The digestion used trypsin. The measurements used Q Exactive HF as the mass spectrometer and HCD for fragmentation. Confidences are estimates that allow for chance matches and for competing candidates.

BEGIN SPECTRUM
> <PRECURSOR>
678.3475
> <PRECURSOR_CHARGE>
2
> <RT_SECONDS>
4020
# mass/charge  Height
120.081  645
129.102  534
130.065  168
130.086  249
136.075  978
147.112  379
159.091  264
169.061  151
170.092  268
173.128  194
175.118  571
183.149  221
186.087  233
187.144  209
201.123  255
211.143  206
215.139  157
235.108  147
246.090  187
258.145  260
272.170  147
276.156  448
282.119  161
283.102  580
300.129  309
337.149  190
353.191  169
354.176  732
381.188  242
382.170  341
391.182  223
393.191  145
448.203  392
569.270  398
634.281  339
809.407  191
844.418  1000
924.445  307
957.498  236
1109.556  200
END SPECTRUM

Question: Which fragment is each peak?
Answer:
- y1, 147.11
- y2, 276.16
- y3, 391.18
- y4, 448.20
- y5, 634.28
- y7, 844.42
- y8, 957.50
- b2, 186.09
- b3, 300.13
- y1-H2O, 129.10
- y1-NH3, 130.09
- y2-H2O, 258.15
- b2-NH3, 169.06
- b3-H2O, 282.12
- b3-NH3, 283.10
- b4-H2O, 381.19
- b4-NH3, 382.17
- int(LP-CO), 183.15
- int(LP), 211.14
- int(PLWGN(deam)), 569.27
- immonium W, 159.09

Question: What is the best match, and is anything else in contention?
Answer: QGNVLPLWGN(deam)EK, probability 0.99

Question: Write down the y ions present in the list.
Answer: y1, y2, y3, y4, y5, y7 and y8.

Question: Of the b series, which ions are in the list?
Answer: b2 and b3.

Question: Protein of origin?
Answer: Pre-mRNA-splicing factor 38B (Prpf38b, Q80SY5), residues 44 to 55; number of other genes with the same peptide: 1.

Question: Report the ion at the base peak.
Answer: What appears at m/z 844.418 is y7, namely the last 7 residues (PLWGNEK), charge 1+.